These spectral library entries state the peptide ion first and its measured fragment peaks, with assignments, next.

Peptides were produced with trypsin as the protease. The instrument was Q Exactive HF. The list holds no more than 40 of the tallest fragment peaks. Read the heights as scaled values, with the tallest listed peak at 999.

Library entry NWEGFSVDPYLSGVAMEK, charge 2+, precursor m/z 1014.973
120.081|397 [imm F]
129.102|175 [y1-H2O]
130.065|500
136.076|203 [imm Y]
138.055|195
142.061|230
159.092|545 [imm W]
169.076|257
169.097|135
170.059|131
204.087|298
233.128|125 [internal-PY-CO]
240.134|308
256.107|187
258.144|184 [y2-H2O]
261.123|171 [internal-PY]
273.135|999 [a2]
276.157|160 [y2]
284.103|599 [b2-NH3]
301.130|677 [b2]
311.170|150
315.166|164 [internal-SGVA]
373.149|155 [internal-WEG]
374.207|119 [internal-PYL]
407.194|140 [y3]
413.147|179 [b3-NH3]
424.257|135
430.173|317 [b3]
470.162|195 [b4-NH3]
478.239|455 [y4]
487.193|161 [b4]
490.264|149
591.338|135
634.319|269 [y6]
721.355|464 [y7]
803.383|118
834.431|244 [y8]
1094.552|678 [y10]
1153.533|169
1209.591|143 [y11]
Confidence: 99%